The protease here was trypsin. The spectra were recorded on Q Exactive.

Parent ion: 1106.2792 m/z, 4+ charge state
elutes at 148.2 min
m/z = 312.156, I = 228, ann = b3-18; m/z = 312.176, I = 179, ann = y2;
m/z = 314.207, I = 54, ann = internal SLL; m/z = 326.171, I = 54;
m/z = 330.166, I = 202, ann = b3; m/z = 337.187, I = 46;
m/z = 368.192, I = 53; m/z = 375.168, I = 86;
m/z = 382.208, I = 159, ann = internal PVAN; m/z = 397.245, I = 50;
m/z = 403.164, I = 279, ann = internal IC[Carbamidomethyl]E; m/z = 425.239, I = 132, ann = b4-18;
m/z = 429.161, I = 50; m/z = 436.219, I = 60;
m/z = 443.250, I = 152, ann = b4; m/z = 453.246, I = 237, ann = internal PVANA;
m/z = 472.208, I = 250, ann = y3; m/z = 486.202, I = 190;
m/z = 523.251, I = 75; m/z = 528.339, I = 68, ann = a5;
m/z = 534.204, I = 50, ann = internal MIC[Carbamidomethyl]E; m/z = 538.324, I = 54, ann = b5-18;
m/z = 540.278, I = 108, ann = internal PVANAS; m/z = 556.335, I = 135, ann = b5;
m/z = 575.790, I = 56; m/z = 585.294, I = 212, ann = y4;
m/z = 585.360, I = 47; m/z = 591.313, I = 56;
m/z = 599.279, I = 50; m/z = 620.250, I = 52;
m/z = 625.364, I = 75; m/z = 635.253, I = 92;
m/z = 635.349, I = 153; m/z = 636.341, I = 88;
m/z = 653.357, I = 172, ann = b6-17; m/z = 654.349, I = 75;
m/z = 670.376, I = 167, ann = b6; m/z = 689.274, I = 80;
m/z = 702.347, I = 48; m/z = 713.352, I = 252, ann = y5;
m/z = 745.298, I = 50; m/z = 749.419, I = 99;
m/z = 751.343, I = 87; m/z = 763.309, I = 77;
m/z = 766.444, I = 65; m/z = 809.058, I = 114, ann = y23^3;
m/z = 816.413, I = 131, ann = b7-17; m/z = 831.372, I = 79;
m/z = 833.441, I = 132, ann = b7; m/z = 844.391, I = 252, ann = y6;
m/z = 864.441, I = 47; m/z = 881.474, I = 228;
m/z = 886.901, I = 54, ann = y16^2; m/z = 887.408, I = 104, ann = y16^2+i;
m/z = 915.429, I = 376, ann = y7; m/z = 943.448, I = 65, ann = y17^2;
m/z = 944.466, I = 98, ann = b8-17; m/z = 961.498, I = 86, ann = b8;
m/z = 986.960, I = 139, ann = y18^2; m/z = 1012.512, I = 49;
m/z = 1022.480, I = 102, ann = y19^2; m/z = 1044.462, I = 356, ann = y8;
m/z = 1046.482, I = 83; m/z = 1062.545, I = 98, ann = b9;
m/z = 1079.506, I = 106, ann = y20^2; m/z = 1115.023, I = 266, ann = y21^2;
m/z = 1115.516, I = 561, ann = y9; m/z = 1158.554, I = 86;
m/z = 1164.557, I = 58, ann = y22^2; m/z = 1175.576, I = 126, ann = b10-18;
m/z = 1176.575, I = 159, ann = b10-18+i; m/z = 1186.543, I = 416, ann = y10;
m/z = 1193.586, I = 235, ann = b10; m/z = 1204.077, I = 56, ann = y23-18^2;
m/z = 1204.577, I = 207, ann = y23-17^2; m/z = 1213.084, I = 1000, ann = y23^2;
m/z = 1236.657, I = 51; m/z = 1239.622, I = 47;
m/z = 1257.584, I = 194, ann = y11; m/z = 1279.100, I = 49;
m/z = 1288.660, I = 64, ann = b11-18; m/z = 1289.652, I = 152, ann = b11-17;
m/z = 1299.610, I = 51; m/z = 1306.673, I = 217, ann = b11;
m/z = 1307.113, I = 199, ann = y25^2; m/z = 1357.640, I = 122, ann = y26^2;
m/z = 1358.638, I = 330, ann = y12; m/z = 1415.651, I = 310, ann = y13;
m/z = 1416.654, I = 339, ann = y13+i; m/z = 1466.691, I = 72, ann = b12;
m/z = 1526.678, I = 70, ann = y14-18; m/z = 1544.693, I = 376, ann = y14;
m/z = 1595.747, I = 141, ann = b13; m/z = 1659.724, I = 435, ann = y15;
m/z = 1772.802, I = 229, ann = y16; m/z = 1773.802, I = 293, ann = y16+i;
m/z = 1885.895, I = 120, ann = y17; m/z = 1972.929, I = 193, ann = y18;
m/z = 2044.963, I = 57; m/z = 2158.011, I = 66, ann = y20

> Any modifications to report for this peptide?
Yes (carbamidomethylation on C12 and carbamidomethylation on C38).

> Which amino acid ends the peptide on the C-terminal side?
Arginine [R].

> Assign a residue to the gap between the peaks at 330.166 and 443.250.
They sit 113.084 apart, and that matches leucine or isoleucine (L/I) (residue mass 113.084).

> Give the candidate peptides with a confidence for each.
1) LESLLNYQTMIC[Carbamidomethyl]EITGMPVANASLLDEGTAAAEAMQLC[Carbamidomethyl]HR | near certain, 99%

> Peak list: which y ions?
y2, y3, y4, y5, y6, y7, y8, y9, y10, y11, y12, y13, y14, y15, y16, y17, y18, y19, y20, y21, y22, y23, y25 and y26.

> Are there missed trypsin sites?
No site was missed.